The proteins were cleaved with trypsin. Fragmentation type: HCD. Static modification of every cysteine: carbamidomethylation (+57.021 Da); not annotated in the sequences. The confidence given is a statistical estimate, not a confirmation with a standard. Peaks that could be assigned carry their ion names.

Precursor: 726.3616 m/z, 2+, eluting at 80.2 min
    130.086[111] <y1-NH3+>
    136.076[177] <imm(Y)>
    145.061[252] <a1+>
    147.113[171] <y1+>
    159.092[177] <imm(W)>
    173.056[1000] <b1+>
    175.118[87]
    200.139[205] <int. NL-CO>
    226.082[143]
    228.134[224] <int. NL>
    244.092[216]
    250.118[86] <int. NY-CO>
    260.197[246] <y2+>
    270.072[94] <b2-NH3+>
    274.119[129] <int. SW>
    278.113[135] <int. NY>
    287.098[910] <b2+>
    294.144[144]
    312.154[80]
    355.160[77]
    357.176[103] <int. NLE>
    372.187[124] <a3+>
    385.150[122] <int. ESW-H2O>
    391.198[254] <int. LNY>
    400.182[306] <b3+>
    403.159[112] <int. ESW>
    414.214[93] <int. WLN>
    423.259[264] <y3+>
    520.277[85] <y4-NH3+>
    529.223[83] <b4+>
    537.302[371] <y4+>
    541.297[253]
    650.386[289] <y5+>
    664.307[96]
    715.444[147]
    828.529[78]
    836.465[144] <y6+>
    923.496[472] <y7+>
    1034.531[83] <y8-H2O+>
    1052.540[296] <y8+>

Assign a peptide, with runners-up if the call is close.
(carb)-ENLESWLNYLK
Certainty: secure, 99%
Other contenders: none

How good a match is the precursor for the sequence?
The theoretical m/z is 726.3619, which gives an error of -0.4 ppm.

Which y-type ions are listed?
y1, y2, y3, y4, y5, y6, y7 and y8.